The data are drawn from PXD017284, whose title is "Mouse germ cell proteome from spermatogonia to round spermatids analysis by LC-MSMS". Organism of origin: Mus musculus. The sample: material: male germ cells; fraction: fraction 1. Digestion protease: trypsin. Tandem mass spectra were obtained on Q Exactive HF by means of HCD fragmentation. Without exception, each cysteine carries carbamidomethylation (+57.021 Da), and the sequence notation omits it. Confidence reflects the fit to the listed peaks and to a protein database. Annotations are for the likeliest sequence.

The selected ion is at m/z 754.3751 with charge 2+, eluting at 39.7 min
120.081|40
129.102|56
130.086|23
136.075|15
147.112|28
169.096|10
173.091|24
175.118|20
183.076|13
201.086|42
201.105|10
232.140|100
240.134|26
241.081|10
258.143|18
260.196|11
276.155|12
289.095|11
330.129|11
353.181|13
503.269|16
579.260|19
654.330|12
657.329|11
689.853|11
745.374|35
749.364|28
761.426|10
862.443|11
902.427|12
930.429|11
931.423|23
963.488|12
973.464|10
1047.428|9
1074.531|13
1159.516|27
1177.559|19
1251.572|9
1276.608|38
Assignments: immonium F at 120.08; a2 at 173.09; y1 at 175.12; b2-H2O at 183.08; b2 at 201.09; y2 at 232.14; b4-H2O at 353.18; y4 at 503.27; y12²⁺ at 654.33; y13²⁺ at 689.85; precursor-H2O²⁺ at 745.37; y8-NH3 at 902.43; y9-NH3 at 973.46; y11-NH3 at 1177.56; b12 at 1276.61
Plausible peptides:
* EAIGFATTVDRDGR - high
Modified residues: none
Precursor mass error: -4.7 ppm
Matched intensity: 49%
Bond coverage: 5 of 13
Protein match: E3 ubiquitin-protein ligase UBR2 (Ubr2, Q6WKZ8)
Protein positions: 256-269
Measured neutral mass: 1506.736 Da
Order taken from the database: I3-D10, R11-D12
Probably co-isolated: ASVCQTIGISSEEK/2 at m/z 754.86, with y1 at 147.11; b3 at 258.14; y2 at 276.16; y5 at 579.26; y7 at 749.36; y8 at 862.44; y9 at 963.49